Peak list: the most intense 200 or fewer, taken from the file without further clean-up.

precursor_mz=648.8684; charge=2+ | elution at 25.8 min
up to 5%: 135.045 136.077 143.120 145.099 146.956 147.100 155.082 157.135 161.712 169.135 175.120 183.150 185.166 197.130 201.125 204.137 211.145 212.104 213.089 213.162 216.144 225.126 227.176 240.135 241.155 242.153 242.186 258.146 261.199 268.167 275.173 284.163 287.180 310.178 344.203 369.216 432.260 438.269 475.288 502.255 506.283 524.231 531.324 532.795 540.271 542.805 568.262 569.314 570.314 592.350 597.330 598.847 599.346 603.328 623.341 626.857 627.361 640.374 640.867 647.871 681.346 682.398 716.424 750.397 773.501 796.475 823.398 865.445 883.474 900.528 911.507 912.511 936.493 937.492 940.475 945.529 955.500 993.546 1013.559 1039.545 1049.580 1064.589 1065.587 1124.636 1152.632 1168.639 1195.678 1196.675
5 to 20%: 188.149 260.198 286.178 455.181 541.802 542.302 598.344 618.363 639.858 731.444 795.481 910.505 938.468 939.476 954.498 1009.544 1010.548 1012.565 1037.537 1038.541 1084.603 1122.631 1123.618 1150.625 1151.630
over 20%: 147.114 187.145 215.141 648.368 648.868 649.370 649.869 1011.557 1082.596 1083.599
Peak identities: nothing assigned
Interpretation: no peptide assigned
Precursor neutral mass: 1295.722 Da

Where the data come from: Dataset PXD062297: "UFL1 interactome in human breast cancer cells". The sample is from Homo sapiens. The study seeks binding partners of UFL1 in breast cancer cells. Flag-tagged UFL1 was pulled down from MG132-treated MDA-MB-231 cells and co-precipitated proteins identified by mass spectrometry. Proteolytic enzyme: trypsin. Note that the data were acquired on Q Exactive with HCD fragmentation.